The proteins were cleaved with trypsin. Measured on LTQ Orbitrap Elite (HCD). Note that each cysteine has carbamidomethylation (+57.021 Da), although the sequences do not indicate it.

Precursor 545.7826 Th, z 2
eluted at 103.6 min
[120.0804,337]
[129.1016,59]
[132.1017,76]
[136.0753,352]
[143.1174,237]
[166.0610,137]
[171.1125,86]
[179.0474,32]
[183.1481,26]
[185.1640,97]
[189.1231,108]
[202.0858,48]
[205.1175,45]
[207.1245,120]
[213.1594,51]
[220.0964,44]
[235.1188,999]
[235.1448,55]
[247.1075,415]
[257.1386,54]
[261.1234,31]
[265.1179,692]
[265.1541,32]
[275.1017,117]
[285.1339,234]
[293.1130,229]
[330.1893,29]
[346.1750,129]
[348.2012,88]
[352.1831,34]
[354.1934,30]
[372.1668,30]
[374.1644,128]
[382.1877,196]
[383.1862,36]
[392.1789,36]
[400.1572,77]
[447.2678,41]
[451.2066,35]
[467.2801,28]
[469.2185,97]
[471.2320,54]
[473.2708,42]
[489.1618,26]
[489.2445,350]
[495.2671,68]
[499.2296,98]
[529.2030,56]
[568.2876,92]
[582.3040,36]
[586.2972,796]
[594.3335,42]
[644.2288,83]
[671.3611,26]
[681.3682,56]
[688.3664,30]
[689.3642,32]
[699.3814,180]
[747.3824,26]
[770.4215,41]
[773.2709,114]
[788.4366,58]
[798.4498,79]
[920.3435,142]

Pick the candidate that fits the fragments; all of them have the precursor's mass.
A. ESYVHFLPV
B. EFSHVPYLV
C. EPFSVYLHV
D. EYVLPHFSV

D

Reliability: 0.99
Assigned peaks: 235.1188 -> internal PH | 586.2972 -> y5+ | 265.1179 -> a2+ | 136.0753 -> immonium Y | 489.2445 -> y4+ | 120.0804 -> immonium F | 285.1339 -> internal HF | 293.1130 -> b2+ | 382.1877 -> internal PHF | 699.3814 -> y6+ | 207.1245 -> internal PH-CO | 275.1017 -> b2-H2O+ | 469.2185 -> internal PHFS | 185.1640 -> internal VL-CO | 568.2876 -> y5-H2O+ | 348.2012 -> internal LPH | 798.4498 -> y7+ | 495.2671 -> internal LPHF | 681.3682 -> y6-H2O+ | 257.1386 -> internal HF-CO | 471.2320 -> y4-H2O+ | 213.1594 -> internal VL | 205.1175 -> y2+ | 447.2678 -> internal VLPH | 392.1789 -> b3+ | 352.1831 -> y3+ | 372.1668 -> internal HFS